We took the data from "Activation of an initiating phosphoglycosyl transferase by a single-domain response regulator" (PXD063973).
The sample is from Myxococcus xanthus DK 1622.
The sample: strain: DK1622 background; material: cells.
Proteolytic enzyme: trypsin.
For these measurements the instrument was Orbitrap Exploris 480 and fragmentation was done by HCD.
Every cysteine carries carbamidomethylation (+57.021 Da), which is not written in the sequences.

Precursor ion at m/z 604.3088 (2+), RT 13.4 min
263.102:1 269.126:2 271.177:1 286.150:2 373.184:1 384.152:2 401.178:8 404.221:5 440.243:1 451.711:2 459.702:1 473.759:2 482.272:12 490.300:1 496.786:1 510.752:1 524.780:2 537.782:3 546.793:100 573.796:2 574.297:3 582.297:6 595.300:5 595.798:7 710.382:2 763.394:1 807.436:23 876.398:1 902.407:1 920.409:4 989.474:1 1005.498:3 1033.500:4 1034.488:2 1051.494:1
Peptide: DERPGYTTIR
Confidence: 0.99
Alternative assignments: none close
Modified residues: none
Theoretical neutral mass: 1206.5993 Da
Mass error: +3.1 ppm
Explained intensity: 86%
Backbone bonds with an ion: 7 of 9
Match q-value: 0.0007
Protein match: prolyl oligopeptidase (pep, Q1DAS8)
Protein positions: 196-205
Neutral mass: 1206.603 Da
Cleavage: one end was not made by the enzyme
Stretches of unproven order: G5-Y6
Assigned peaks: [(490.300, "y4"), (710.382, "y6"), (807.436, "y7"), (404.221, "y7(2+)"), (482.272, "y8(2+)"), (546.793, "y9(2+)"), (401.178, "b3"), (920.409, "b8"), (1033.500, "b9"), (271.177, "y2-NH3"), (473.759, "y8-NH3(2+)"), (384.152, "b3-NH3"), (269.126, "b5-H2O(2+)"), (902.407, "b8-H2O"), (373.184, "a3"), (1005.498, "a9"), (595.300, "p-H2O(2+)"), (595.798, "p-NH3(2+)"), (286.150, "internal ER")]